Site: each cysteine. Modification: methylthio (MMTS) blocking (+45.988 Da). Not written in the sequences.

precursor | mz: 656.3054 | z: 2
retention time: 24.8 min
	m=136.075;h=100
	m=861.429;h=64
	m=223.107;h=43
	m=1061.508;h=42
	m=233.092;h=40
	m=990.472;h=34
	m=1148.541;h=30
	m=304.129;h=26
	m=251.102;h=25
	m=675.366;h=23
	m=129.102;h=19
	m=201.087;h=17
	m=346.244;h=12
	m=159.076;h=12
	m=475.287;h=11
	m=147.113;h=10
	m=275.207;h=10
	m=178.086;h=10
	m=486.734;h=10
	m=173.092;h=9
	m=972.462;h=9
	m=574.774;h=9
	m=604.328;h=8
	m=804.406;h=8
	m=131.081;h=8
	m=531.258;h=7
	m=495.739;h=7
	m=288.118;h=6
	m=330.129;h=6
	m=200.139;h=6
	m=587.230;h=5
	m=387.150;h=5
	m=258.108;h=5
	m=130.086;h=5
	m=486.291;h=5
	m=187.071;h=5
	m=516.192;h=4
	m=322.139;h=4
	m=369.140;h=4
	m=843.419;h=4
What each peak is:
129.102	y1-H2O
130.086	y1-NH3
131.081	int SA-CO
136.075	imm. Y
147.113	y1
159.076	int SA
173.092	int AE-CO
187.071	int EG
200.139	int AK
201.087	int AE
223.107	a2
233.092	b2-H2O
251.102	b2
258.108	int AEG
275.207	y2
288.118	int SAE
304.129	b3-H2O
322.139	b3
330.129	int EAE
346.244	y3
387.150	int AEGE
475.287	y4
486.734	y9-H2O²⁺
495.739	y9²⁺
531.258	y10²⁺
574.774	y11²⁺
604.328	y5
675.366	y6
804.406	y7
843.419	y8-H2O
861.429	y8
972.462	y9-H2O
990.472	y9
1061.508	y10
1148.541	y11
Proposed sequence: YSAEGEAEEAKK
Estimated confidence: 99%
Other contenders: none
PTMs: none | Formula: C55H86N14O23 | Calculated monoisotopic mass: 1310.5990 Da | Precursor error: -2.1 ppm | Intensity explained: 96% | Bonds covered: 11 of 11 | Observed mass: 1310.596 Da | Stretches of unproven order: none

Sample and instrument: The material is from Marchantia polymorpha. Digest: trypsin. Precursors were fragmented using HCD; instrument: Orbitrap Exploris 480.